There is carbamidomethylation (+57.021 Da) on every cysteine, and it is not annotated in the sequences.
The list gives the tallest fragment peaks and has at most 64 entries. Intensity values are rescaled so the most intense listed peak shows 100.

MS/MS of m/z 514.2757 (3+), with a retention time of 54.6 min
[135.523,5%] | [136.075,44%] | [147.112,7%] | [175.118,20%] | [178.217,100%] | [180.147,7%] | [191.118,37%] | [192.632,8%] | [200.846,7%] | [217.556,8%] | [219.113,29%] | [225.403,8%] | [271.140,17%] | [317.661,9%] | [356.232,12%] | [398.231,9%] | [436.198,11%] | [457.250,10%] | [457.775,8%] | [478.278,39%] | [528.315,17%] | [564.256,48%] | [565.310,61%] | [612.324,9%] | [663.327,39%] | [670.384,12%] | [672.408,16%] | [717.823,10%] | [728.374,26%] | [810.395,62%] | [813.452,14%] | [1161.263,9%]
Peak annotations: y1 +R 175.118, y4 +GVF 478.278, y5 +S 565.310, y6 +Y 728.374, b2 +LK(gg) 356.232, b4 +AT 528.315, b7 +PST 813.452, Y immonium 136.075
Match: LK(gg)ATPSTYSGVFR
Estimated confidence: 99%
Next best: n/a
Elemental formula: C69H109N19O21
Calculated monoisotopic mass: 1539.8045 Da
Mass error: +0.5 ppm
Intensity explained: 32%
Bond coverage: 6 of 12
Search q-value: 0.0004
From protein: Protein PRRC2A (PRRC2A, P48634)
Location: 2090-2102
Protein's organism: Homo sapiens

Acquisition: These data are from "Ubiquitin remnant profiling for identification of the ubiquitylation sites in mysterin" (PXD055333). Sample from Homo sapiens. Recorded for this sample: strain: HEK293T; material: cells; genotype: mysterin RZ finger mutant (H4509A) overexpression; extract: K-ε-GG ubiquitin remnant peptide enrichment. The digest was prepared with trypsin. Instrument: Orbitrap Fusion Lumos (fragmentation by HCD).